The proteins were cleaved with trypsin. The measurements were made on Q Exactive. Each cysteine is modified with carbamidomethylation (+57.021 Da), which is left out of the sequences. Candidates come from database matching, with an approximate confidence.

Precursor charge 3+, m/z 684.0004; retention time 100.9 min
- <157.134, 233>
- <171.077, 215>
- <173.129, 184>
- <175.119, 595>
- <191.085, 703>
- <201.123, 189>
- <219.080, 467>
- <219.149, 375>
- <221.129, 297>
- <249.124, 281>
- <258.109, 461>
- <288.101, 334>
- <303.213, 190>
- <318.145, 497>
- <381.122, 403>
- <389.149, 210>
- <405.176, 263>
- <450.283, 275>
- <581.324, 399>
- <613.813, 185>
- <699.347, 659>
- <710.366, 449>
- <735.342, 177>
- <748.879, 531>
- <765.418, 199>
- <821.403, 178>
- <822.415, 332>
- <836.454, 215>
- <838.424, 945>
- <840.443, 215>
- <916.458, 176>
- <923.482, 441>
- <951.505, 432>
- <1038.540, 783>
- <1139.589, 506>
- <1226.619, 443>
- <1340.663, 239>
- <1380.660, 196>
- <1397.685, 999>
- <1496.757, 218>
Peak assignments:
175.119  y1
303.213  y2
450.283  y3
581.324  y4
710.366  y5
838.424  y6
951.505  y7
1038.540  y8
1139.589  y9
1226.619  y10
613.813  y10^2
1340.663  y11
1397.685  y12
699.347  y12^2
1496.757  y13
748.879  y13^2
822.415  y14^2
916.458  y16^2
219.080  b2
821.403  y6-NH3
1380.660  y12-NH3
288.101  b3-H2O
389.149  b4-H2O
191.085  a2
173.129  int SI-CO
201.123  int SI
221.129  int TF-CO
249.124  int TF
258.109  int QE
Candidates:
1. MSSTFVGNSTSIQEMFKR [0.99]
Modified residues: none; Elemental formula: C87H140N24O29S2; Calculated monoisotopic mass: 2048.9659 Da; Intensity explained: 79%; Protein match: Tubulin beta chain (A1YZ12)